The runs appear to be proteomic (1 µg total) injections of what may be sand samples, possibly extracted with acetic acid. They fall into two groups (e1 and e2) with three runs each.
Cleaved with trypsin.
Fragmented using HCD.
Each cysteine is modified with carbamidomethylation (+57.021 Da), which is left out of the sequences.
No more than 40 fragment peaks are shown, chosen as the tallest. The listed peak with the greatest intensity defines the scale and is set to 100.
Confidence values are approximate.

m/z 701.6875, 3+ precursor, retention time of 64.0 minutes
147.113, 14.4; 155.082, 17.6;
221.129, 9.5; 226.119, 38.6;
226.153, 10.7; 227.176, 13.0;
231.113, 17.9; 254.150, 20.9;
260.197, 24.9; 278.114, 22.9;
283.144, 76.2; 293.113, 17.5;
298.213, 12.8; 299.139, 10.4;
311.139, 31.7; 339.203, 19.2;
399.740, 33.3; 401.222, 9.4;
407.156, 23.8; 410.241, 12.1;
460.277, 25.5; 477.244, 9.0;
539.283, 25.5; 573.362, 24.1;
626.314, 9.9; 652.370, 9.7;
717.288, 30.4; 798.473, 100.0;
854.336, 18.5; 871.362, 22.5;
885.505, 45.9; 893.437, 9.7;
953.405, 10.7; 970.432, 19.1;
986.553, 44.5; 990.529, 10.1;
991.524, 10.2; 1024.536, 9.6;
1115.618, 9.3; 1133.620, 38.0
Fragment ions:
y1 +K: 147.113
y2 +L: 260.197
y4 +AE: 460.277
y5 +L: 573.362
y7 +PQ: 798.473
y7^2+: 399.740
y8 +S: 885.505
y9 +T: 986.553
y10 +F: 1133.620
b2 +FY: 311.139
b5 +YEN: 717.288
b7 +PG: 871.362
b8 +V: 970.432
y10-18: 1115.618
b7-17: 854.336
b8-17: 953.405
a2: 283.144
int. PG: 155.082
int. PQ: 226.119
int. PGV: 254.150
int. YE: 293.113
int. PQL: 339.203
int. YEN: 407.156
int. PQLA: 410.241
int. PQLAE: 539.283
int. PQLAEL: 652.370
Best match: FYYENPGVFTSPQLAELK, 99%
Modified residues: none
Chemical formula: C100H143N21O29
Intensity explained: 82%
Bonds covered: 11 of 17
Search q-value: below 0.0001
Neutral mass: 2102.041 Da